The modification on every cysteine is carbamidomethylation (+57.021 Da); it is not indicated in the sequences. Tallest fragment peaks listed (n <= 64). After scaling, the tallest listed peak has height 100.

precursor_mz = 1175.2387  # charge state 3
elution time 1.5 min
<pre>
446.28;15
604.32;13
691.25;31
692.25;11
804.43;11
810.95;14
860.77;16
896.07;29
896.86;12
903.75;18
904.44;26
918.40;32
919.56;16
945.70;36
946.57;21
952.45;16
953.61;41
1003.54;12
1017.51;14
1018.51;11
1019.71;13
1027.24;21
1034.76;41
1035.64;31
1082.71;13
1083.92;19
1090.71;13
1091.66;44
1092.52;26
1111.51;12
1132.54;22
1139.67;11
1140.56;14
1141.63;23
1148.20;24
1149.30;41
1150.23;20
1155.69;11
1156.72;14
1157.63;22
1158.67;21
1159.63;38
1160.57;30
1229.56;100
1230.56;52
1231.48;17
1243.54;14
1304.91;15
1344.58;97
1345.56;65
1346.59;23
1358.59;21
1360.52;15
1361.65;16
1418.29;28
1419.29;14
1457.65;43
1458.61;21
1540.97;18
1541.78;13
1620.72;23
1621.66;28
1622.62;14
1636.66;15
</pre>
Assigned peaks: nothing assigned
Match: unknown

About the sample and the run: Proteins were proteolysed with trypsin. Spectrometer: LTQ Orbitrap Velos. Fragment masses are of low resolution, good to about 0.5 m/z.